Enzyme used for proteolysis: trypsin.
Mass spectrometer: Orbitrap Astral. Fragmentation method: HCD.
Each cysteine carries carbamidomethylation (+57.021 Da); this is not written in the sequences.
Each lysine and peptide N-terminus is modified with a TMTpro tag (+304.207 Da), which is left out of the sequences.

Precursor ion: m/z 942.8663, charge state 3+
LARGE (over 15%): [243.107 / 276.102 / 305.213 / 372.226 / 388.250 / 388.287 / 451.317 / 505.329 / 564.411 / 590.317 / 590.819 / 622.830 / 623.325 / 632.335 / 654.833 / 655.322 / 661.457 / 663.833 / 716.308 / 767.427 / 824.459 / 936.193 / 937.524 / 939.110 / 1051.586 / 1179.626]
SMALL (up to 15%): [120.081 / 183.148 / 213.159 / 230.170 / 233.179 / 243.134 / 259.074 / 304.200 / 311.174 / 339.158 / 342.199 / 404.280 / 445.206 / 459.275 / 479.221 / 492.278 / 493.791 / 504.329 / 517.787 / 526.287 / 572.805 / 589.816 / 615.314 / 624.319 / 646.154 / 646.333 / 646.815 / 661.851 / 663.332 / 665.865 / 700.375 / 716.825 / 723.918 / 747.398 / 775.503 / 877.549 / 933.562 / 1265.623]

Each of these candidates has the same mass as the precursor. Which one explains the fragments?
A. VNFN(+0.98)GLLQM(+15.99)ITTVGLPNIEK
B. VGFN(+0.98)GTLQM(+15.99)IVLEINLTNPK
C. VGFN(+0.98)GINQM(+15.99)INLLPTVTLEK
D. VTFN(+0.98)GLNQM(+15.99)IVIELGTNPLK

It is D, VTFN(+0.98)GLNQM(+15.99)IVIELGTNPLK.

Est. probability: 98%
Annotated peaks:
120.081	imm. F
305.213	tag ion
342.199	int(VIE)
388.250	y4++
404.280	b1
451.317	y1
505.329	b2
564.411	y2
661.457	y3
767.427	b4
775.503	y4
824.459	b5
933.562	y6
937.524	b6
1051.586	b7
1179.626	b8